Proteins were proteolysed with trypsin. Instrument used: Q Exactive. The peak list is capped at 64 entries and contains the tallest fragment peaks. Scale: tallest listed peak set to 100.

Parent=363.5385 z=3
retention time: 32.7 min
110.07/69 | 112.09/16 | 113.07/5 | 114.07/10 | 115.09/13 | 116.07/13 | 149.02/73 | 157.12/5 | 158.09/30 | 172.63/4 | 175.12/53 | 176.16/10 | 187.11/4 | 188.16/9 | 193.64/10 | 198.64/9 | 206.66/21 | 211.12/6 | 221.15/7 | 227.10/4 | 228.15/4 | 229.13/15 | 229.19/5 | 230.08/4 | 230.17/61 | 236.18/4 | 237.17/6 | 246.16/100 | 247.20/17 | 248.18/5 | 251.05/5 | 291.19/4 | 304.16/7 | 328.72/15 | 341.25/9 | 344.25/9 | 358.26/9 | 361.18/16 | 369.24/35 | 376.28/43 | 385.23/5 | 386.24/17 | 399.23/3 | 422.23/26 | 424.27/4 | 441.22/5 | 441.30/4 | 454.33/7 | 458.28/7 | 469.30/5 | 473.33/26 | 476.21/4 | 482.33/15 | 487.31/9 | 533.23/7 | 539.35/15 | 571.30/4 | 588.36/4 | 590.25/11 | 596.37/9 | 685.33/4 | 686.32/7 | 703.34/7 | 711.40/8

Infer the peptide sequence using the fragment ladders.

The precursor is at m/z 363.5385, its charge is 3+, and its neutral mass is 1087.594 Da.

y ions: C-terminus first, starting mass water plus a proton (19.018):
y1 175.12: +156.10 = R
y2 246.16: +71.04 = A
y3 361.18: +115.02 = D
y4 476.21: +115.03 = D
y5 533.23: +57.02 = G
y6 590.25: +57.02 = G
y7 703.34: +113.09 = L/I
Step from the last y ion to MH+: 385.26 = R with the terminal +229.16

The peptide that matches is (tmt)-RLGGDDAR, with a calculated mass of 1087.594 Da. The ladders do not distinguish L from I.

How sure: almost certain, 99%
Annotated peaks:
| m/z | ion |
|---|---|
| 175.12 | y(1) |
| 246.16 | y(2) |
| 361.18 | y(3) |
| 476.21 | y(4) |
| 533.23 | y(5) |
| 590.25 | y(6) |
| 703.34 | y(7) |
| 193.64 | b(1)++ |
| 422.23 | b(6)++ |
| 158.09 | y(1)-NH3 |
| 228.15 | y(2)-H2O |
| 229.13 | y(2)-NH3 |
| 685.33 | y(7)-H2O |
| 482.33 | b(2)-NH3 |
| 539.35 | b(3)-NH3 |
| 596.37 | b(4)-NH3 |
| 711.40 | b(5)-NH3 |
| 230.08 | int. GGD |
| 112.09 | Imm-R-NH3 |
| 230.17 | whole tag |